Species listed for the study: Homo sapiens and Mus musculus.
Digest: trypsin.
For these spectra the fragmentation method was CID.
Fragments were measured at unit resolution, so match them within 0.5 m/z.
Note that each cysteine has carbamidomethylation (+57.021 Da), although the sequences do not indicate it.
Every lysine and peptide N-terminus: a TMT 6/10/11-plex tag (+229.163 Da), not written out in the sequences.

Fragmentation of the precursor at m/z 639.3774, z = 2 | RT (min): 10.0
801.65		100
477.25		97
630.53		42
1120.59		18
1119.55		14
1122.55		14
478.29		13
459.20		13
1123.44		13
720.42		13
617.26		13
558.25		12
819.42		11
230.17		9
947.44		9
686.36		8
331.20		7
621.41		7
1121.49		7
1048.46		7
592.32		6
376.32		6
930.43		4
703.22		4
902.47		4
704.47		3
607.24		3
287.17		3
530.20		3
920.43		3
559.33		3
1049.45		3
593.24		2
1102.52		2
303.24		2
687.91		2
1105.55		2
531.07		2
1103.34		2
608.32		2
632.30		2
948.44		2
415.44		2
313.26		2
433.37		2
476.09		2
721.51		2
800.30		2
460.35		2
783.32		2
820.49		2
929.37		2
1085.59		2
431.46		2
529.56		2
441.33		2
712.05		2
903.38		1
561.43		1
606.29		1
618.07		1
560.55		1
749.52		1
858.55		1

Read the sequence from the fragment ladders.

The neutral mass is 1276.740 Da for the 2+ precursor at m/z 639.3774.

Start at 19.018 (water plus a proton) and follow the y series from the C-terminus:
y1 376.32: +357.30 = K(+229.16)
y2 477.25: +100.93 = T
y3 592.32: +115.07 = D
y4 720.42: +128.10 = Q
y5 819.42: +99.00 = V
y6 947.44: +128.02 = Q
Delta (MH+ - last y): 330.31 = T with the terminal +229.16

Reading from the N-terminal end, the b series starts at a proton (1.007):
b1 331.20: +330.19 = T with the terminal +229.16
b2 459.20: +128.00 = Q
b3 558.25: +99.05 = V
b4 686.36: +128.11 = Q
b6 902.47: +216.11 = possibly D + T, or E + S
(MH+ - H2O) less the final b ion: 357.27 = K(+229.16)

It matches TQVQDTK, which is 1276.739 Da by calculation.

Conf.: confident, 99%
Fragment assignments:
mz,ion
303.24,a1
331.20,b1
376.32,y1
459.20,b2
477.25,y2
478.29,y2 isotope
530.20,a3
558.25,b3
559.33,b3 isotope
592.32,y3
593.24,y3 isotope
630.53,precursor-H2O++
686.36,b4
720.42,y4
721.51,y4 isotope
819.42,y5
820.49,y5 isotope
902.47,b6
903.38,b6 isotope
930.43,y6-NH3
947.44,y6
948.44,y6 isotope